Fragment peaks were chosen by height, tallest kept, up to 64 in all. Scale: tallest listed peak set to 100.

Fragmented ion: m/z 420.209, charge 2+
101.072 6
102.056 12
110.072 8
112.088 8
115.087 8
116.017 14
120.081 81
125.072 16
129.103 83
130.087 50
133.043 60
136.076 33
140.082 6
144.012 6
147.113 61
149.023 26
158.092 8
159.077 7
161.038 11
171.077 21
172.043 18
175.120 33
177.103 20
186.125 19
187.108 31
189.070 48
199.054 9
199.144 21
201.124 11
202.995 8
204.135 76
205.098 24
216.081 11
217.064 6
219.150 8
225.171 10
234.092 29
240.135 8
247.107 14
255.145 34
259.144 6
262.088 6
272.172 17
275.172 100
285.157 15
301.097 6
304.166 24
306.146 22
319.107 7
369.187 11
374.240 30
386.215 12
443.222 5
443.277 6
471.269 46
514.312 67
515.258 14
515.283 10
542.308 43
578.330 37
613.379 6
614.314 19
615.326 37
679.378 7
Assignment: C(cam)TGFVAGK [very strong]
Intensity explained: 48%; Backbone bonds with an ion: 7 of 7; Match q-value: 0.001; Protein: Dipeptidase (HMPREF9195_00559, A0AA87NTU3); Neutral mass: 838.403 Da; Residues the ladder does not order: none
Interpreted peaks:
101.072 6 <?>
102.056 12 <?>
110.072 8 <?>
112.088 8 <?>
115.087 8 <?>
116.017 14 <?>
120.081 81 <immonium F>
125.072 16 <?>
129.103 83 <y1-H2O>
130.087 50 <y1-NH3>
133.043 60 <a1>
136.076 33 <?>
140.082 6 <?>
144.012 6 <?>
147.113 61 <y1>
149.023 26 <?>
158.092 8 <?>
159.077 7 <?>
161.038 11 <?>
171.077 21 <?>
172.043 18 <?>
175.120 33 <?>
177.103 20 <?>
186.125 19 <y2-H2O>
187.108 31 <y2-NH3>
189.070 48 <?>
199.054 9 <?>
199.144 21 <?>
201.124 11 <?>
202.995 8 <?>
204.135 76 <y2>
205.098 24 <?>
216.081 11 <?>
217.064 6 <?>
219.150 8 <?>
225.171 10 <?>
234.092 29 <a2>
240.135 8 <?>
247.107 14 <?>
255.145 34 <?>
259.144 6 <?>
262.088 6 <b2>
272.172 17 <?>
275.172 100 <y3>
285.157 15 <?>
301.097 6 <b3-H2O>
304.166 24 <int GFV>
306.146 22 <int TGF>
319.107 7 <b3>
369.187 11 <?>
374.240 30 <y4>
386.215 12 <?>
443.222 5 <?>
443.277 6 <?>
471.269 46 <?>
514.312 67 <?>
515.258 14 <?>
515.283 10 <?>
542.308 43 <?>
578.330 37 <y6>
613.379 6 <?>
614.314 19 <?>
615.326 37 <?>
679.378 7 <y7>

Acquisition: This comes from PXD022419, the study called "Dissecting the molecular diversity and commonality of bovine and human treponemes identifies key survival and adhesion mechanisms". Recorded for this sample: organism: Treponema sp. T19; material: cell pellet. The digesting enzyme was trypsin. For these measurements the instrument was Q Exactive.